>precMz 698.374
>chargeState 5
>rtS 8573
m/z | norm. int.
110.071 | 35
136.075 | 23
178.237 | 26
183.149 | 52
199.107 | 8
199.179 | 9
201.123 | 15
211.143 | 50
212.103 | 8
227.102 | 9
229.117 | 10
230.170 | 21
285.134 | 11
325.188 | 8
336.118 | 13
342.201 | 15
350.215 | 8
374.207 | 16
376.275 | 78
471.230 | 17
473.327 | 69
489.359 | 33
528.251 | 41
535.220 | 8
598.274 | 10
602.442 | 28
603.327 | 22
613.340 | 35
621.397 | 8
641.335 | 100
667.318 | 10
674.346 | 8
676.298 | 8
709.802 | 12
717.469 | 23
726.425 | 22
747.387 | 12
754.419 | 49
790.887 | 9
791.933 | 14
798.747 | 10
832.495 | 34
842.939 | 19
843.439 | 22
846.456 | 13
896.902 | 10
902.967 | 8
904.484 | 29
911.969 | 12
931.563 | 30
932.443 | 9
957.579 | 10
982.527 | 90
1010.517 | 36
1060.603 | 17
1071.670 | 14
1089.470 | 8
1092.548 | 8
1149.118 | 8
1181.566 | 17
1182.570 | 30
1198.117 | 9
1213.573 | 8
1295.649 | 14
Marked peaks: 376.28 y1 +K[TMT6plex] | 489.36 y2 +I | 602.44 y3 +L | 717.47 y4 +D | 832.50 y5 +D | 931.56 y6 +V | 1060.60 y7 +E | 842.94 y12(2+) | 1010.52 y15(2+) +PTH | 471.23 b4 | 528.25 b5 +G | 641.34 b6 +I | 754.42 b7 +I | 982.53 b9 +LD | 613.34 a6 | 726.43 a7 | 183.15 int(LP-CO) | 199.11 int(PT) | 201.12 int(LD-CO) | 211.14 int(LP) | 229.12 int(LD) | 285.13 int(FH) | 342.20 int(ILD) | 374.21 int(PLY) | 676.30 int(PTHPQD) | 110.07 imm H | 136.08 imm Y | 230.17 whole tag | 843.44 y12(2+) 13C
Ranked matches:
  RAQDGIILDLPLYPTHPQDFHEVDDLIK[TMT6plex] (confidence 99%)
Formula: C156[13C]4H248N39[15N]O47
Matched intensity: 66%
Bond coverage: 14 of 27
From protein: Phenazine biosynthesis like protein domain containing (PBLD, A0ABI7ZBV2)
Taxon: Felis catus
Order not fixed by the main ion series: R1-D4, L8-D9, L10-Y13, P14-H16, P17-H21

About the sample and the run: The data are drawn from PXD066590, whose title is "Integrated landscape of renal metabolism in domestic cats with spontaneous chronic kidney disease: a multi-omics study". Taxonomy: Felis catus. Conditions of this sample: material: kidney cortex. The digesting enzyme was trypsin. Measured on Orbitrap Fusion Lumos.